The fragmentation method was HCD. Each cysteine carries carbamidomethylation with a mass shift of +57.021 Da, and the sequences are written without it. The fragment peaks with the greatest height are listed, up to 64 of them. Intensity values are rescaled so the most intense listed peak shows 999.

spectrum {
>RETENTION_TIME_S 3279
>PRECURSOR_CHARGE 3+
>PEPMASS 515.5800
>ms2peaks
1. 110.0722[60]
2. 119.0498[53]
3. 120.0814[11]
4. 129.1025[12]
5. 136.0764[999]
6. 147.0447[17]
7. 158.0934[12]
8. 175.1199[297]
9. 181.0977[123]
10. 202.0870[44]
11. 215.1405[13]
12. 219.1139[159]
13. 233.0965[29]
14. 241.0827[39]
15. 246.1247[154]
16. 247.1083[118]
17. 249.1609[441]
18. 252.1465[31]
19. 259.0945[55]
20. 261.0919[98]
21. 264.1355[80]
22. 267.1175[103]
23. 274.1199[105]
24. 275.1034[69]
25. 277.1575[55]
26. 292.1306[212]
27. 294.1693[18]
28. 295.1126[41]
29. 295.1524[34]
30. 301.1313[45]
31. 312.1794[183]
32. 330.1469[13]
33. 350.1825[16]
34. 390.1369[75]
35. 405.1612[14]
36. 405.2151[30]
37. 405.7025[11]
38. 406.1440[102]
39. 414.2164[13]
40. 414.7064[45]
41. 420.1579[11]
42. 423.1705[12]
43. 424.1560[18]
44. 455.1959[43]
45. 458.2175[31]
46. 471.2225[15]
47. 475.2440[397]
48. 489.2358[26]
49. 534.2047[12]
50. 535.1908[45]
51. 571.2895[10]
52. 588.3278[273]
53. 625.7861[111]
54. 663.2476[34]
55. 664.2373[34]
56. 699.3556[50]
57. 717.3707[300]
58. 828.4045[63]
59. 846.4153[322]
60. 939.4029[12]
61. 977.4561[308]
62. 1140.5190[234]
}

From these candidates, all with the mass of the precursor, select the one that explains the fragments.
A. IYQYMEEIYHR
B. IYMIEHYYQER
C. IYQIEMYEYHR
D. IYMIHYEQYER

IYQYMEEIYHR, choice A.

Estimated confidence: 99%
Peak identities: 175.1199 y1, 312.1794 y2, 475.2440 y3, 588.3278 y4, 717.3707 y5, 846.4153 y6, 977.4561 y7, 489.2358 y7++, 1140.5190 y8, 277.1575 b2, 405.2151 b3, 158.0934 y1-NH3, 294.1693 y2-H2O, 295.1524 y2-NH3, 458.2175 y3-NH3, 699.3556 y5-H2O, 350.1825 y5-H2O++, 828.4045 y6-H2O, 414.7064 y6-H2O++, 625.7861 y9-H2O++, 939.4029 b7-H2O, 249.1609 a2, 233.0965 ME-CO internal, 241.0827 EE-H2O internal, 259.0945 EE internal, 261.0919 ME internal, 264.1355 YQ-CO internal, 267.1175 YM-CO internal, 292.1306 YQ internal, 295.1126 YM internal, 301.1313 YH internal, 390.1369 MEE internal, 406.1440 YME-H2O internal, 414.2164 IYH internal, 423.1705 QYM internal, 424.1560 YME internal, 455.1959 YQY internal, 110.0722 immonium H, 136.0764 immonium Y